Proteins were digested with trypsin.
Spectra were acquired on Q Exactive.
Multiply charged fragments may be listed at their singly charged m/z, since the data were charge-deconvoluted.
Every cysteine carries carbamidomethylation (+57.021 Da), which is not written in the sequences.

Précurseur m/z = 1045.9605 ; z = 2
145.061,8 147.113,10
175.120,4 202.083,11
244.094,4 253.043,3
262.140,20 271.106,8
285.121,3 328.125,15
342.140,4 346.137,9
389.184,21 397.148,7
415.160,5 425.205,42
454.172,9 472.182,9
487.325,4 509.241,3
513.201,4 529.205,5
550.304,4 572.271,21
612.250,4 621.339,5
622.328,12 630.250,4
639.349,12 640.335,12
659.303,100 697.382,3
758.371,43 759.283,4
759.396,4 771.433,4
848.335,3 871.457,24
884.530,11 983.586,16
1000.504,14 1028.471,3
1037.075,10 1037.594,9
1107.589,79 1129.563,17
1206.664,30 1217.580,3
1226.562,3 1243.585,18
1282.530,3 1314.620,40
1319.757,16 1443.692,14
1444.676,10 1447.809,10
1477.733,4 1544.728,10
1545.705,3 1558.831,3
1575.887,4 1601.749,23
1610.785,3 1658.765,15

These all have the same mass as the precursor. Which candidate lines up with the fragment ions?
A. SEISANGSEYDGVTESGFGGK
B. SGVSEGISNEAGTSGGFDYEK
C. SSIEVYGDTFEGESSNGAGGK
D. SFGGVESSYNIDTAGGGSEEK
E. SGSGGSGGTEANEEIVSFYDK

E - SGSGGSGGTEANEEIVSFYDK. Matched b and y ions stand at 2 for A, 2 for B, 1 for C, 1 for D and 18 for E.

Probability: 98%
Identified fragments: b2 = 145.061, y1 = 147.113, internal GSG = 202.083, internal NE = 244.094, y2 = 262.140, b4-H2O = 271.106, b5-H2O = 328.125, b5 = 346.137, b6-H2O = 415.160, y3 = 425.205, b7-H2O = 472.182, internal SFYD = 513.201, b8-H2O = 529.205, y4 = 572.271, b9-H2O = 630.250, y5 = 659.303, y6 = 758.371, b10-H2O = 759.283, b11 = 848.335, y7 = 871.457, y8 = 1000.504, y9 = 1129.563, y10-NH3 = 1226.562, y10 = 1243.585, y11 = 1314.620, y12 = 1443.692, y13 = 1544.728, y14 = 1601.749, y15 = 1658.765